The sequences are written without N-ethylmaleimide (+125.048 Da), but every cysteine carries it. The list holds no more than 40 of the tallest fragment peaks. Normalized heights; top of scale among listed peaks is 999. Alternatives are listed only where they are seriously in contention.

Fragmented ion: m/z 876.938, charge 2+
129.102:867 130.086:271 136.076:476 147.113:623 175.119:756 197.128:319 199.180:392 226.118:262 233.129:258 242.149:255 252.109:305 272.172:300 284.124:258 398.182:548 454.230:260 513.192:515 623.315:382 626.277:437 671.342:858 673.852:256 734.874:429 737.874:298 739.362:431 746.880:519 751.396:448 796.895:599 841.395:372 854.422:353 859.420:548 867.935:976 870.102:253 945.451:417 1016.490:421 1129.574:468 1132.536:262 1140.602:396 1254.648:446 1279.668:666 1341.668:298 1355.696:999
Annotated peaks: 175.119 y1 +R | 272.172 y2 +P | 1140.602 y10 | 1254.648 y11 +N | 1355.696 y12 +T | 746.880 y13^2+ +H | 398.182 b3 +(+26)-YAH | 737.874 y13-18^2+ | 233.129 a2 | 867.935 precursor-18^2+ | 136.076 immonium Y
Putative peptide: (+26)-YAHTNGYTGLLYTPR
Match confidence: 0.35
Neutral mass: 1751.861 Da

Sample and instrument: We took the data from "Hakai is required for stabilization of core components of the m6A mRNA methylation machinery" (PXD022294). The sample derives from Drosophila melanogaster. Recorded for this sample: strain: S2R+; material: cells; genotype: control knockdown (lacZ dsRNA). For digestion, trypsin was used. Instrument and fragmentation method: Q Exactive Plus, HCD.